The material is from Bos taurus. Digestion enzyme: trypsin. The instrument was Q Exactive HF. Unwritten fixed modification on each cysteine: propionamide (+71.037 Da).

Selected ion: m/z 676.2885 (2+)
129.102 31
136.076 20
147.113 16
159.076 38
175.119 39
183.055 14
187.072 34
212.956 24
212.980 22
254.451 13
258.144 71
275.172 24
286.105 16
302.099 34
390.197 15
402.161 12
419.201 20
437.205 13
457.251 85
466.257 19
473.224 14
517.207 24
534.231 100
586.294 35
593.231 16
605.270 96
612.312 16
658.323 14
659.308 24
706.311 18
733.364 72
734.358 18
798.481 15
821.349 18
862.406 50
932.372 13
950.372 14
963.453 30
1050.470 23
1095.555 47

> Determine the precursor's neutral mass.
Computed: 1350.562 Da. Method: (m/z − 1.00728) × 2.

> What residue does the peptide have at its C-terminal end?
Arginine [R].

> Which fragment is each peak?
175.119 -> y(1) +R, 457.251 -> y(4) +PNA, 586.294 -> y(5) +E, 733.364 -> y(6) +F, 862.406 -> y(7) +E, 963.453 -> y(8) +T, 187.072 -> b(2) +DA, 302.099 -> b(3) +D, 473.224 -> y(8)-18(2+), 159.076 -> a(2)

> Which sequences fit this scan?
DADSTEFEPNAR, 99%